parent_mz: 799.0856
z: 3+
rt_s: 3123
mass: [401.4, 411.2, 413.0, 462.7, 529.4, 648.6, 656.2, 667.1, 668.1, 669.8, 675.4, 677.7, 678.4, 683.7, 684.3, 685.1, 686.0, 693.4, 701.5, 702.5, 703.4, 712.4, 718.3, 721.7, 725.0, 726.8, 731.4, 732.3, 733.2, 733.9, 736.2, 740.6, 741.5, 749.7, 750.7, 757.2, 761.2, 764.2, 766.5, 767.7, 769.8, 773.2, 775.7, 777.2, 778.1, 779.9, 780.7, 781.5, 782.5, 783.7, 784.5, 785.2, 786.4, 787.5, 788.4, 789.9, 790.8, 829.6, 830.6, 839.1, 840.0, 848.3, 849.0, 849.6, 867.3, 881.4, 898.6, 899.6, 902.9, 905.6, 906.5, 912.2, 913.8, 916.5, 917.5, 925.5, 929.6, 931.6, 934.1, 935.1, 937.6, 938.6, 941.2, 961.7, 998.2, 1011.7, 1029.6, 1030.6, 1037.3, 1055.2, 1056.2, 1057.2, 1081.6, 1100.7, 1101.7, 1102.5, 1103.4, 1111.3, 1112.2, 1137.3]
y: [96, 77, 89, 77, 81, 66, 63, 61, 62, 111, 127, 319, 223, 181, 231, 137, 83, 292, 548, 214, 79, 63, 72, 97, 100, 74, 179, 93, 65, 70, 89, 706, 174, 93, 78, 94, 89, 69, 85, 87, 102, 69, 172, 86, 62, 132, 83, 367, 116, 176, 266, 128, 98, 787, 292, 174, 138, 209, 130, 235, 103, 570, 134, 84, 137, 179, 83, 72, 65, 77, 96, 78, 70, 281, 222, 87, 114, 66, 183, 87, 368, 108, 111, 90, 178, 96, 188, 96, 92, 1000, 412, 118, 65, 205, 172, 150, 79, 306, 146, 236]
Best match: TARPFGAPPPTDSALSQN(+0.98)GQLLR [very likely]
Elemental formula: C104H167N31O34
Calculated monoisotopic mass: 2394.2292 Da
Intensity explained: 29%
Bonds covered: 9 of 22
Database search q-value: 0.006
Source protein: PDZ and LIM domain protein 7 (Pdlim7, Q9Z1Z9)
Residues: 115-137
Precursor neutral mass: 2394.235 Da
Assigned peaks: 401.4 is y3, 529.4 is y4, 829.6 is y7, 916.5 is y8, 1029.6 is y9, 1100.7 is y10, 912.2 is y18(2+), 648.6 is b13(2+), 740.6 is b15(2+), 905.6 is b18(2+), 934.1 is b19(2+), 998.2 is b20(2+), 1111.3 is b22(2+), 898.6 is y8-18, 1011.7 is y9-18, 781.5 is b8-17, 701.5 is y6 or b7, 848.3 is y16(2+) or b17(2+), 782.5 is b8-17 13C, 830.6 is y7 13C, 1030.6 is y9 13C, 1101.7 is y10 13C

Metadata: The sample was obtained from Rattus norvegicus. Protein cleavage by trypsin. Instrument | Orbitrap Fusion Lumos. The fragment scans are low resolution (about ±0.5 m/z).